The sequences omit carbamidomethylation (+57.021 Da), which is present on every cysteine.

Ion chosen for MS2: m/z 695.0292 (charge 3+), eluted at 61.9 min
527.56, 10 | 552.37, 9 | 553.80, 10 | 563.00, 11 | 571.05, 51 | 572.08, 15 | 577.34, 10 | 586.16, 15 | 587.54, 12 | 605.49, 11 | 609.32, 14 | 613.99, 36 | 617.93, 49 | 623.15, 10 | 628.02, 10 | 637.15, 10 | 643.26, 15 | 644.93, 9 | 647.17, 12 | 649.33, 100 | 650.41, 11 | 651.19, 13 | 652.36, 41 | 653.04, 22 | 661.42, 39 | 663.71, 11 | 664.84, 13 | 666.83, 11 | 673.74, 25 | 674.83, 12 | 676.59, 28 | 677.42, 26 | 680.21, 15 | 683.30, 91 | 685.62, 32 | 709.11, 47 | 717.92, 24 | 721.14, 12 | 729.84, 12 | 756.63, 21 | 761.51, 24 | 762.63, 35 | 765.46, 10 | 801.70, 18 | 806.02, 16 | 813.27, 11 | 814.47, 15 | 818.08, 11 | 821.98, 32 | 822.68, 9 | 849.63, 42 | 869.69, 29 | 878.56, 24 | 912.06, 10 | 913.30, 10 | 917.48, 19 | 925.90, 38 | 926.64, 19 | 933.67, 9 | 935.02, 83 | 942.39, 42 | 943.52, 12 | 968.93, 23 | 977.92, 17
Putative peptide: TILLLADHDNQSLSDQTAK
Posterior probability: 99%
Modifications: none
Theoretical neutral mass: 2082.0593 Da
Explained intensity: 31%
Bonds covered: 9 of 18
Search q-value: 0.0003
Precursor neutral mass: 2082.066 Da
Residues the ladder does not order: T1-I2, A6-Q11, D15-T17, A18-K19
Annotation:
* 617.93 = b11²⁺
* 649.33 = y6
* 650.41 = y6 M+1
* 661.42 = b12²⁺
* 761.51 = b14²⁺
* 762.63 = y7
* 765.46 = y14²⁺
* 821.98 = y15²⁺
* 849.63 = y8
* 878.56 = y16²⁺
* 933.67 = b17²⁺
* 935.02 = y17²⁺

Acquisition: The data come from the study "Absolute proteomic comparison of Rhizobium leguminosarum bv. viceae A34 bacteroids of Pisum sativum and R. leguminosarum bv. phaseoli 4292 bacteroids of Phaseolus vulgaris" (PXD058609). Bacteroid proteomes of near isogenic Rhizobium leguminosarum strains were compared between pea nodules (bv. viciae A34) and common bean nodules (bv. phaseoli 4292). Absolute protein abundance was measured with a Hi3 spike-in standard, using three biological replicates each run three times. Bacteroids purified from nodules, proteins acetone-precipitated, reduced, alkylated, digested with trypsin/Lys-C, spiked with Hi3 Phos B standard; nanoACQUITY UPLC 100 min gradient, LTQ-Orbitrap. Sample conditions: material: root nodule bacteroids. Protein cleavage by trypsin. Run on LTQ Orbitrap, fragmented with CID. MS2 resolution: low (0.5 m/z tolerance).